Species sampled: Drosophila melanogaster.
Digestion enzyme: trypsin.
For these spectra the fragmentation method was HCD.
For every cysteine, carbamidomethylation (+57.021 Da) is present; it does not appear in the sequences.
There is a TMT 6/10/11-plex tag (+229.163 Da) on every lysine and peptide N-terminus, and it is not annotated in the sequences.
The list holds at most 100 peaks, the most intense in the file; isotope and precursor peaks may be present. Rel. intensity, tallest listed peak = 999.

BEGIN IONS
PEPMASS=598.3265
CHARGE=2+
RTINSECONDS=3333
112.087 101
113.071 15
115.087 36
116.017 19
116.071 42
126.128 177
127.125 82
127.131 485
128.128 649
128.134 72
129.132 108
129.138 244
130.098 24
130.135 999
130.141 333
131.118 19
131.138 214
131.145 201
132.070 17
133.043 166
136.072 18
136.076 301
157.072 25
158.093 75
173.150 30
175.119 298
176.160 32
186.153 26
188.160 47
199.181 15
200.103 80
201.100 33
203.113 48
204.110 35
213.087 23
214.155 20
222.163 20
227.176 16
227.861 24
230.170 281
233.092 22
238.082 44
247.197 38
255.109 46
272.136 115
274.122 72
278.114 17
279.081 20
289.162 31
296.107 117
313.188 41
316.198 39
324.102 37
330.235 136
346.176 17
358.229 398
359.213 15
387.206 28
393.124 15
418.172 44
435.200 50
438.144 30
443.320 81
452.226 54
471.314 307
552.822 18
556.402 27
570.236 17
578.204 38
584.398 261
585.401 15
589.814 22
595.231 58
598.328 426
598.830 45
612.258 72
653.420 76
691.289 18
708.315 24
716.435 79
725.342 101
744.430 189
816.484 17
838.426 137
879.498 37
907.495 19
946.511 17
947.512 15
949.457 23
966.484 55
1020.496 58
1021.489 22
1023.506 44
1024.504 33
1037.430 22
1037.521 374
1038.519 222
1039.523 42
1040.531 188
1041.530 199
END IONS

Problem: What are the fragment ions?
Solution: immonium R-NH3 112.09, reporter 126.13, reporter 127.13, reporter 127.13, reporter 128.13, reporter 128.13, reporter 129.13, reporter 129.14, reporter 130.14, reporter 130.14, reporter 131.14, reporter 131.15, immonium C(cam) 133.04, immonium Y 136.08, y1-NH3 158.09, y1 175.12, int IL-CO 199.18, int IL 227.18, whole tag 230.17, y2-NH3 272.14, int LC 274.12, int YN 278.11, y2 289.16, int CY-CO 296.11, int CY 324.10, a1 330.24, b1 358.23, int ILC 387.21, y3-NH3 435.20, int CYN 438.14, a2 443.32, y3 452.23, b2 471.31, a3 556.40, b3 584.40, b3+i 585.40, parent-NH3²⁺ 589.81, y4-NH3 595.23, parent²⁺ 598.33, parent²⁺+i 598.83, y4 612.26, y5-NH3 708.32, a4 716.44, y5 725.34, b4 744.43, y6 838.43, a5 879.50, b5 907.50

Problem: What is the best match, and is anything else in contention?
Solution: QILCYNR [99%]

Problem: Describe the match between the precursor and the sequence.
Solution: The mass error is +0.2 ppm, as the calculated m/z is 598.3264.